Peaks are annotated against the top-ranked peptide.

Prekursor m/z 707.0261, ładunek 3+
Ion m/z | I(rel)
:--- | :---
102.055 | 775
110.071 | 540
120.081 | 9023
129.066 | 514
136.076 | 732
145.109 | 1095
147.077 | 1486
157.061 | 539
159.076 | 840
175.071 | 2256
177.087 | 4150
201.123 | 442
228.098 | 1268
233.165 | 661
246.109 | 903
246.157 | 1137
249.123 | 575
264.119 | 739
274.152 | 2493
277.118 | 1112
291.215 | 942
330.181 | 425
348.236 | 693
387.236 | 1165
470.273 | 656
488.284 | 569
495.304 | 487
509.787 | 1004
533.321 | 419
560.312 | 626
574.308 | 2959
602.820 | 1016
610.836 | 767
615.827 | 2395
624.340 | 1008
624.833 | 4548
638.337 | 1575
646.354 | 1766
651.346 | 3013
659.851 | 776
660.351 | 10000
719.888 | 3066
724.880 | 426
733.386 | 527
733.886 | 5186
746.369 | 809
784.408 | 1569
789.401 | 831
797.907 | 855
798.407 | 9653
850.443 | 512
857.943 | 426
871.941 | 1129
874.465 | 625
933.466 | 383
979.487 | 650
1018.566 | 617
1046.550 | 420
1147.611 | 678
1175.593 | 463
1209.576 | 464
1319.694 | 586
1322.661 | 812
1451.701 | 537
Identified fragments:
177.09	y2 +SA
264.12	y3 +S
274.15	b1 +[iTRAQ4plex]-E
387.24	b2 +L
488.28	b3 +T
746.37	b5 +EE
1018.57	b6 +K[iTRAQ4plex]
509.79	b6++
1147.61	b7 +E
574.31	b7++
624.83	b8++ +T
1319.69	b9 +A
660.35	b9++
733.89	b10++ +F
798.41	b11++ +E
871.94	b12++ +F
159.08	y2-H2O
246.11	y3-H2O
470.27	b3-H2O
615.83	b8-H2O++
651.35	b9-H2O++
724.88	b10-H2O++
789.40	b11-H2O++
246.16	a1
147.08	internal SS-CO
157.06	internal SS-H2O
175.07	internal SS
201.12	internal LS
249.12	internal FE-CO
277.12	internal FE
102.06	imm E
120.08	imm F
145.11	intact tag
Match: [iTRAQ4plex]-ELTEEK[iTRAQ4plex]ETAFEFLSSA (99%)
Modifications: an iTRAQ 4-plex tag on the N-terminus and an iTRAQ 4-plex tag on K6 | Calculated mass: 2118.0612 Da | Mass error: -2.2 ppm | Intensity explained: 74% | Backbone bonds with an ion: 13 of 15 | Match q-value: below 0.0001 | Organism: Mus musculus

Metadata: Organism: Mus musculus. Recorded for this sample: material: sperm; itraq mix: Cmtm4 knockout and wild type. The sample was digested using trypsin. For these measurements the instrument was Q Exactive.